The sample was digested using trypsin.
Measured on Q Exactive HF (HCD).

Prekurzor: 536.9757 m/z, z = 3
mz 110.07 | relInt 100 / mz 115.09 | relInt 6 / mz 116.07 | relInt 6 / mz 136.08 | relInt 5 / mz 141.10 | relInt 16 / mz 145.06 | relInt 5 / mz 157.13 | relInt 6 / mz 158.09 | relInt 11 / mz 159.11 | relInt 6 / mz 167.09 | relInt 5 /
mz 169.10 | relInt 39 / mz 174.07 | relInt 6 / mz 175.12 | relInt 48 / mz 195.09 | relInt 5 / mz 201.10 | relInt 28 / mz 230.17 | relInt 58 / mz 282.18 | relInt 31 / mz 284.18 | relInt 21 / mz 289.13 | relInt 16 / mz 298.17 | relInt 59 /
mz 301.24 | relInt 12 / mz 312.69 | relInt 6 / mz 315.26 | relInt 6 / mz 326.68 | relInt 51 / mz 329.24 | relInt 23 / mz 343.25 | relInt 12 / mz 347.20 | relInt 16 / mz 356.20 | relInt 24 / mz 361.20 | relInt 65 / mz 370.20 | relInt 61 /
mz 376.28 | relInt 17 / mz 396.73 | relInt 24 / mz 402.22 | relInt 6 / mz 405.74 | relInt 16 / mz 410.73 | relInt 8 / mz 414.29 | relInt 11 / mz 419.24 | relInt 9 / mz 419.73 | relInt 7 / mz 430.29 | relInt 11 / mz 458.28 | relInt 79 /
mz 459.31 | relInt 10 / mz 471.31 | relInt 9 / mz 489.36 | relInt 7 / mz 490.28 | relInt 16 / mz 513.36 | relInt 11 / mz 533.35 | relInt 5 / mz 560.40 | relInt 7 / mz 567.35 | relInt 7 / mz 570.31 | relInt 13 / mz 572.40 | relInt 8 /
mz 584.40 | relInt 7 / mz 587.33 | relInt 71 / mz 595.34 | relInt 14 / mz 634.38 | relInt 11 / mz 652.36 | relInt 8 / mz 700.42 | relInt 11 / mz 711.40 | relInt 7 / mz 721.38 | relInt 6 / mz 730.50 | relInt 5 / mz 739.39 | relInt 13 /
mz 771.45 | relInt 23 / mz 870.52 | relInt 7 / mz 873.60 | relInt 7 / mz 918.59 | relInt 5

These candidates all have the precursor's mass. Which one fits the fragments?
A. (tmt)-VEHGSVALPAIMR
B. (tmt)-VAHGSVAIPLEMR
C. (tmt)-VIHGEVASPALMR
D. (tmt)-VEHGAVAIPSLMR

Answer: A

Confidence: 99%
Marked peaks: [(110.07, "imm H"), (141.10, "internal PA-CO"), (145.06, "internal GS"), (158.09, "y1-NH3"), (167.09, "internal HG-CO"), (169.10, "internal PA"), (175.12, "y1"), (195.09, "internal HG"), (230.17, "whole tag"), (282.18, "internal ALP"), (289.13, "y2-NH3"), (298.17, "b3^2"), (301.24, "a1"), (326.68, "b4^2"), (329.24, "b1"), (361.20, "b5-H2O^2"), (370.20, "b5^2"), (402.22, "y3-NH3"), (410.73, "b6-H2O^2"), (419.24, "y3"), (419.73, "b6^2"), (430.29, "a2"), (458.28, "b2"), (490.28, "y4"), (567.35, "a3"), (570.31, "y5-NH3"), (587.33, "y5"), (595.34, "b3"), (652.36, "b4"), (700.42, "y6"), (711.40, "a5"), (721.38, "b5-H2O"), (739.39, "b5"), (771.45, "y7"), (870.52, "y8")]